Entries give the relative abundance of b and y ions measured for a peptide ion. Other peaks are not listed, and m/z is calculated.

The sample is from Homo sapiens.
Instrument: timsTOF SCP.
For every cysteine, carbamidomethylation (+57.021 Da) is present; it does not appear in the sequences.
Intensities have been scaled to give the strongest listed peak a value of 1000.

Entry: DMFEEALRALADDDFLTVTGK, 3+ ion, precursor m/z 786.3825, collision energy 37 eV
305.182 ... 777 y3
394.143 ... 363 b3
404.250 ... 325 y4
440.742 ... 822 y8++
496.729 ... 911 b8++
523.186 ... 561 b4
532.247 ... 644 b9++
652.228 ... 478 b5
765.451 ... 369 y7
817.941 ... 465 y15++
917.981 ... 1000 y17++
982.502 ... 605 y18++
1056.036 ... 586 y19++
1362.636 ... 420 b12

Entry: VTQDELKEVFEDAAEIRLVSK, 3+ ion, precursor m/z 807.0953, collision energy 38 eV
234.145 ... 325 y2
333.213 ... 479 y3
422.766 ... 603 y7++
444.209 ... 521 b4
458.285 ... 748 y8++
472.240 ... 1000 b8++
493.803 ... 52 y9++
573.251 ... 325 b5
602.398 ... 443 y5
615.838 ... 387 y11++
689.372 ... 479 y12++
715.482 ... 691 y6
717.343 ... 521 b12++
738.906 ... 572 y13++
752.862 ... 454 b13++
788.380 ... 655 b14++
803.428 ... 397 y14++
844.525 ... 299 y7
852.902 ... 521 b15++
867.475 ... 706 y15++
915.562 ... 577 y8
924.017 ... 448 y16++
943.473 ... 206 b8
986.599 ... 526 y9
987.494 ... 335 b17++
988.539 ... 464 y17++
1042.542 ... 253 b9
1044.036 ... 510 b18++
1046.052 ... 299 y18++
1093.571 ... 567 b19++
1101.626 ... 356 y10
1110.081 ... 402 y19++
1137.087 ... 670 b20++
1160.605 ... 417 y20++
1433.679 ... 211 b12

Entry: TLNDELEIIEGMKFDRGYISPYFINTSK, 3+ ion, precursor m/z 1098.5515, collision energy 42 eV
335.193 ... 583 y3
449.235 ... 769 y4
562.320 ... 1000 y5
573.251 ... 780 b5
686.336 ... 615 b6
815.378 ... 593 b7
928.462 ... 110 b8
1056.536 ... 758 y9
1062.533 ... 121 y18++
1119.559 ... 692 b19++
1183.596 ... 923 y20++
1361.201 ... 517 y23++
1486.746 ... 494 b13

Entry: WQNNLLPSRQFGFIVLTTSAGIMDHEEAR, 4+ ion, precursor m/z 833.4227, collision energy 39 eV
246.156 ... 573 y2
315.145 ... 373 b2
375.199 ... 333 y3
429.188 ... 480 b3
444.187 ... 427 y7++
500.729 ... 636 y8++
504.241 ... 533 y4
529.240 ... 502 y9++
543.231 ... 289 b4
555.296 ... 302 b9++
564.759 ... 564 y10++
608.275 ... 347 y11++
619.325 ... 396 b10++
641.300 ... 311 y5
656.315 ... 547 b5
658.799 ... 907 y12++
692.860 ... 347 b11++
709.322 ... 1000 y13++
756.327 ... 369 y6
765.865 ... 365 y14++
769.399 ... 262 b6
794.905 ... 213 b13++
815.399 ... 373 y15++
851.447 ... 467 b14++
871.941 ... 204 y16++
887.368 ... 382 y7
900.981 ... 262 b15++
957.523 ... 449 b16++
973.986 ... 516 y18++
1000.452 ... 320 y8
1047.520 ... 360 y19++
1057.473 ... 222 y9
1128.510 ... 262 y10
1215.542 ... 307 y11
1417.638 ... 138 y13

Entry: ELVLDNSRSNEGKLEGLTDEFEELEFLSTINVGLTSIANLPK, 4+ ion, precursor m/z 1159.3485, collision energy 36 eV
357.250 ... 476 y3
542.330 ... 886 y5
655.414 ... 981 y6
742.446 ... 791 y7
843.493 ... 390 y8
1036.019 ... 1000 b19++
1238.596 ... 657 b22++

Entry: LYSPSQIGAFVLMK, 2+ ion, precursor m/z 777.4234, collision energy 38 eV
277.155 ... 397 b2
278.153 ... 157 y2
364.187 ... 564 b3
391.237 ... 221 y3
461.239 ... 209 b4
490.306 ... 166 y4
548.271 ... 123 b5
637.374 ... 354 y5
676.330 ... 188 b6
708.411 ... 286 y6
765.433 ... 1000 y7
789.414 ... 325 b7
846.436 ... 18 b8
878.517 ... 675 y8
917.473 ... 57 b9
1006.575 ... 272 y9
1064.541 ... 108 b10
1093.607 ... 192 y10
1163.609 ... 115 b11
1190.660 ... 219 y11
1277.692 ... 123 y12
1407.734 ... 27 b13

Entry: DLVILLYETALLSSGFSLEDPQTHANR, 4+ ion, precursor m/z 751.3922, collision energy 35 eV
229.118 ... 514 b2
328.187 ... 336 b3
441.271 ... 671 b4
554.355 ... 493 b5
598.306 ... 582 y5
634.305 ... 1000 y11++
736.350 ... 740 y13++
779.866 ... 589 y14++
823.382 ... 329 y15++
823.417 ... 404 y7
830.502 ... 219 b7
879.924 ... 781 y16++
938.444 ... 719 y8

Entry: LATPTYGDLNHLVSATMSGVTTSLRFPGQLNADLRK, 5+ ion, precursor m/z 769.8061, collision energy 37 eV
286.176 ... 581 b3
415.248 ... 562 y7++
416.298 ... 606 y3
602.362 ... 312 y5
647.340 ... 431 b6
698.367 ... 806 b13++
716.405 ... 387 y6
807.957 ... 737 y14++
829.489 ... 387 y7
858.481 ... 562 y15++
909.005 ... 1000 y16++
1030.566 ... 475 y19++
1096.086 ... 562 y20++
1225.645 ... 469 y23++
1275.179 ... 419 y24++

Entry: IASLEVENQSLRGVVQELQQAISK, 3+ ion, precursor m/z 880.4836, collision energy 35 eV
234.145 ... 229 y2
272.160 ... 496 b3
347.229 ... 293 y3
385.245 ... 500 b4
418.266 ... 756 y4
514.287 ... 673 b5
522.788 ... 1000 y9++
546.325 ... 286 y5
572.322 ... 474 y10++
613.356 ... 455 b6
621.856 ... 290 y11++
670.862 ... 395 b12++
674.383 ... 365 y6
699.373 ... 620 b13++
742.398 ... 470 b7
748.907 ... 71 b14++
784.960 ... 353 y14++
787.467 ... 368 y7
798.441 ... 372 b15++
828.476 ... 342 y15++
856.441 ... 222 b8
862.471 ... 440 b16++
892.505 ... 710 y16++
916.510 ... 233 y8
926.992 ... 263 b17++
949.526 ... 372 y17++
983.534 ... 398 b18++
984.500 ... 357 b9
1014.048 ... 372 y18++
1044.568 ... 162 y9
1047.563 ... 207 b19++
1063.582 ... 316 y19++
1111.592 ... 759 b20++
1128.103 ... 214 y20++
1143.637 ... 350 y10
1147.111 ... 342 b21++
1203.653 ... 278 b22++
1228.161 ... 259 y22++
1263.680 ... 331 y23++
1496.807 ... 263 b14